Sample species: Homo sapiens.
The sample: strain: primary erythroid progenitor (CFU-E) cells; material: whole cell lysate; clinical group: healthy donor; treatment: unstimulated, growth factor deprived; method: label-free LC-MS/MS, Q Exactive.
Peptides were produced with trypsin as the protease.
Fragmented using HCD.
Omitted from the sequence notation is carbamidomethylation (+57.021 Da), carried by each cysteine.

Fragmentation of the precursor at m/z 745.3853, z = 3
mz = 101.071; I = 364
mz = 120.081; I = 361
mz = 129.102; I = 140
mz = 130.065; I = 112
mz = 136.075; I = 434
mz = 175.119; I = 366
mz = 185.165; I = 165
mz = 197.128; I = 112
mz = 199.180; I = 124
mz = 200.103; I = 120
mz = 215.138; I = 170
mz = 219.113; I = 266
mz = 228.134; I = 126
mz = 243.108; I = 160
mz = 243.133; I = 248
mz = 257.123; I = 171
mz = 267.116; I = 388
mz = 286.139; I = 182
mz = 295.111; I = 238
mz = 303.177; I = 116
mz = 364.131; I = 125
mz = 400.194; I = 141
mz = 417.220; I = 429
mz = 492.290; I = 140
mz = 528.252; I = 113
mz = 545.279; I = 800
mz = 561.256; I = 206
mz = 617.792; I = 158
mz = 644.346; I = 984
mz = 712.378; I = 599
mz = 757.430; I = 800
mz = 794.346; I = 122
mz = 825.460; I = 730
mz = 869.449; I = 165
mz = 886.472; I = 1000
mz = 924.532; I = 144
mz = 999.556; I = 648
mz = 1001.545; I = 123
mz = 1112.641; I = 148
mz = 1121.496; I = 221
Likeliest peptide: YMSVNQAAQQLLEIVQNQR as its M+1 isotope, 0.90
Modifications: none; Chemical formula: C95H157N29O31S; Taxon: Homo sapiens; Measured neutral mass: 2233.134 Da (M+1 peak)
Annotation:
mz = 101.071; I = 364; label = imm(Q)
mz = 120.081; I = 361; label = ?
mz = 129.102; I = 140; label = ?
mz = 130.065; I = 112; label = ?
mz = 136.075; I = 434; label = imm(Y)
mz = 175.119; I = 366; label = y1
mz = 185.165; I = 165; label = ?
mz = 197.128; I = 112; label = ?
mz = 199.180; I = 124; label = ?
mz = 200.103; I = 120; label = internal QA
mz = 215.138; I = 170; label = internal LE-CO
mz = 219.113; I = 266; label = ?
mz = 228.134; I = 126; label = internal VQ
mz = 243.108; I = 160; label = internal NQ
mz = 243.133; I = 248; label = internal LE
mz = 257.123; I = 171; label = internal QQ
mz = 267.116; I = 388; label = a2
mz = 286.139; I = 182; label = ?
mz = 295.111; I = 238; label = b2
mz = 303.177; I = 116; label = y2
mz = 364.131; I = 125; label = b3-H2O
mz = 400.194; I = 141; label = y3-NH3
mz = 417.220; I = 429; label = y3
mz = 492.290; I = 140; label = ?
mz = 528.252; I = 113; label = y4-NH3
mz = 545.279; I = 800; label = y4
mz = 561.256; I = 206; label = ?
mz = 617.792; I = 158; label = ?
mz = 644.346; I = 984; label = y5
mz = 712.378; I = 599; label = ?
mz = 757.430; I = 800; label = y6
mz = 794.346; I = 122; label = b7
mz = 825.460; I = 730; label = ?
mz = 869.449; I = 165; label = y7-NH3
mz = 886.472; I = 1000; label = y7
mz = 924.532; I = 144; label = ?
mz = 999.556; I = 648; label = y8
mz = 1001.545; I = 123; label = ?
mz = 1112.641; I = 148; label = y9
mz = 1121.496; I = 221; label = b10